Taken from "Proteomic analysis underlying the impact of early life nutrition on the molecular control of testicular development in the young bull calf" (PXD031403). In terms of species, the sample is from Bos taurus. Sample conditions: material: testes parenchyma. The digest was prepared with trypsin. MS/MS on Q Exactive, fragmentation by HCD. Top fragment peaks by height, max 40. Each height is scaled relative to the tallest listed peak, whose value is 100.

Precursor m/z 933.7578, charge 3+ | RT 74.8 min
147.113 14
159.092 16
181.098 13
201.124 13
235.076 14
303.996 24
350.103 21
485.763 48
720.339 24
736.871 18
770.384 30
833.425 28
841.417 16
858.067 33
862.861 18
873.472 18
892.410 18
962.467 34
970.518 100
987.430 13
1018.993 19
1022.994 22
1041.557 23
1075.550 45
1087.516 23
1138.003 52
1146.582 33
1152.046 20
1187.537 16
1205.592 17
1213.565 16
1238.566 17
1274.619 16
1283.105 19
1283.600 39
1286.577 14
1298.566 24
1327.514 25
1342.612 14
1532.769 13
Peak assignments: 147.113 (y1), 720.339 (y6), 833.425 (y7), 962.467 (y8), 1075.550 (y9), 1146.582 (y10), 736.871 (y13^2), 1022.994 (y18^2), 1087.516 (y19^2), 1152.046 (y20^2), 1283.105 (y22^2), 235.076 (b2), 350.103 (b3), 1327.514 (b11), 862.861 (b15^2), 1283.600 (y22^2 isotope)
Candidates:
1. SM[Oxidation]DFEEAERSEPTQALELTEDDIK - 0.99
Modifications: oxidation on M2
Elemental formula: C116H183N29O49S
Monoisotopic mass: 2798.2440 Da
Error: +2.7 ppm
Share of listed intensity explained: 41%
Cleavages seen: 12 of 23
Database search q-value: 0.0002
Protein: Thioredoxin-like protein 1 (TXNL1, A0AAA9SQ31)
Location: 203-226
Taxon: Bos taurus
Precursor neutral mass: 2798.252 Da
Order taken from the database: S1-M2, A7-E11, P12-Q14, T19-I23